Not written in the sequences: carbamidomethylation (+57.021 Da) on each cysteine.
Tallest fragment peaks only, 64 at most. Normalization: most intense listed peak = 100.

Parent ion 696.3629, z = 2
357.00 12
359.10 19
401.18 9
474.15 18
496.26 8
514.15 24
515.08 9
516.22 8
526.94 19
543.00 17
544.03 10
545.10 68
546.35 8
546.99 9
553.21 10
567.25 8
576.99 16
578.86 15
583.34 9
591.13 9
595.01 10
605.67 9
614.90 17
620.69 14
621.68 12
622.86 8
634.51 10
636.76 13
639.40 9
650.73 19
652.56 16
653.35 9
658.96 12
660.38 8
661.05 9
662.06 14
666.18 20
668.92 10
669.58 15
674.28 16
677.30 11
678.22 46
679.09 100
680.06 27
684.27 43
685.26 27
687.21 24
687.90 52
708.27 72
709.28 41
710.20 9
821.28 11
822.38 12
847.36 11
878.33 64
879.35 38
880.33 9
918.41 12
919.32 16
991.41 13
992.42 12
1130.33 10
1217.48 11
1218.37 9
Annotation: y(6) = 708.27, y(5) = 545.10, y(8) = 878.33, b(7) = 684.27, y(6) M+1 = 709.28, y(8) M+1 = 879.35, b(5) = 514.15, parent-H2O++ = 687.21, b(7)-H2O = 666.18, y(3) = 359.10, y(4) = 474.15, y(9) = 991.41, b(9) = 918.41, b(8) = 847.36, b(12) = 1217.48, y(7) = 821.28, b(6)-H2O or y(10)++ = 553.21, b(5) M+1 = 515.08, b(12) M+1 = 1218.37, b(4) = 401.18, y(9)++ or b(5)-H2O = 496.26
Interpretation: GDDLLGIYADAIR
Conf.: 0.99
Modified residues: none | Bonds covered: 8 of 12 | Source protein: Nicotinate phosphoribosyltransferase (pncB, Q8XDE8) | Location: 43-55 | Protein's organism: Escherichia coli | Precursor neutral mass: 1390.711 Da | Residues whose order the peaks leave open: G1-L4, A11-I12

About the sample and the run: The sample was taken from Escherichia coli. Sample conditions: method: C18 nanoLC, Orbitrap Fusion Lumos, positive mode, DDA CID. The protease here was trypsin. Fragmentation | CID. Fragment masses are of low resolution, good to about 0.5 m/z.